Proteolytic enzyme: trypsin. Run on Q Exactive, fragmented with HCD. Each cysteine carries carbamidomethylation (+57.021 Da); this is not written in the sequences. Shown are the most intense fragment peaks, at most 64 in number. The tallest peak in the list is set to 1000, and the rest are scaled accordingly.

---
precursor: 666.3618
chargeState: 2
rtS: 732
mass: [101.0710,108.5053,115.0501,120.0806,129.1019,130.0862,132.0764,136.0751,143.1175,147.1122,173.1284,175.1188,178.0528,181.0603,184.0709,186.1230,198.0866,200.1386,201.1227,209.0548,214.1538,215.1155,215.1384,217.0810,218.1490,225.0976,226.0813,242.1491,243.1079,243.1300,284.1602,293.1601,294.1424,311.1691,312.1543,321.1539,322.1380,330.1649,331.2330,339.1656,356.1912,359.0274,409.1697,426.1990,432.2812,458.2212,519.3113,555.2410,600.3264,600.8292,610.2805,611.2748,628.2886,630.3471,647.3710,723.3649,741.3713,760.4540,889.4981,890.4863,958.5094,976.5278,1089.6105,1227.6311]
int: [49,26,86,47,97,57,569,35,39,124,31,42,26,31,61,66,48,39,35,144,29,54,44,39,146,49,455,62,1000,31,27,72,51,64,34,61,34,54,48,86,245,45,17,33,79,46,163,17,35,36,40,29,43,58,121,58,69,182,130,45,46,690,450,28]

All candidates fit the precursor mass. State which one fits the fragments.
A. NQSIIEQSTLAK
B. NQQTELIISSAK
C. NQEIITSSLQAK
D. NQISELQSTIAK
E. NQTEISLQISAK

Candidate D. In terms of matched b and y ions, the counts are 9 for A, 4 for B, 4 for C, 12 for D and 4 for E.

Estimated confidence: firm, 99%
Interpreted peaks: 101.07 = imm. Q | 129.10 = y1-18 | 130.09 = y1-17 | 147.11 = y1 | 200.14 = y2-18 | 201.12 = y2-17 | 214.15 = internal QI-28 | 215.12 = a2 | 215.14 = internal TI | 217.08 = internal SE | 218.15 = y2 | 225.10 = b2-18 | 226.08 = b2-17 | 242.15 = internal QI | 243.11 = b2 | 312.15 = internal ISE-18 | 330.16 = internal ISE | 331.23 = y3 | 339.17 = b3-17 | 356.19 = b3 | 426.20 = b4-17 | 432.28 = y4 | 458.22 = internal QISE | 519.31 = y5 | 555.24 = b5-17 | 600.83 = y11-17^2 | 630.35 = y6-17 | 647.37 = y6 | 760.45 = y7 | 889.50 = y8 | 958.51 = y9-18 | 976.53 = y9 | 1089.61 = y10